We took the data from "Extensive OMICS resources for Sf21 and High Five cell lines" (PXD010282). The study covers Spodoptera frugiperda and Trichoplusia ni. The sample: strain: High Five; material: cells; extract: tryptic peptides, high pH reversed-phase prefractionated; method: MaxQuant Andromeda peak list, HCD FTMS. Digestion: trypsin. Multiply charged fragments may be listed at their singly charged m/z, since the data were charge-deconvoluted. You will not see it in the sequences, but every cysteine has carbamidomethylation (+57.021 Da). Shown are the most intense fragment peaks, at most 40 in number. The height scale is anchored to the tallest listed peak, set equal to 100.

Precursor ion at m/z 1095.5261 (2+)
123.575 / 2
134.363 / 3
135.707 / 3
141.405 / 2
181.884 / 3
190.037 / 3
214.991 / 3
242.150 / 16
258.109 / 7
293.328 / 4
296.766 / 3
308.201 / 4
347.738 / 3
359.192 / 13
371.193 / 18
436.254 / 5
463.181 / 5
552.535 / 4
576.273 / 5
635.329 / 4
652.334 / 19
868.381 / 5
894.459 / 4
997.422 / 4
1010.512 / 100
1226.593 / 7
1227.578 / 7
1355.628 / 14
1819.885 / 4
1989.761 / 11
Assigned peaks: {"359.192": "y3 +PDK", "1010.512": "y9", "1226.593": "y11 +SE", "1355.628": "y12 +E", "1819.885": "y16", "242.150": "b2 +IQ", "371.193": "b3 +E", "258.109": "internal-QE", "436.254": "internal-PPLQ", "652.334": "internal-PPLQSE"}
Best candidate: IQEYSTIESEPPLQSEPDK
Confidence: 0.90
Molecular formula: C95H148N22O37
Calculated monoisotopic mass: 2189.0376 Da
Error: +0.0 ppm
Intensity explained: 71%
Backbone bonds with an ion: 6 of 18
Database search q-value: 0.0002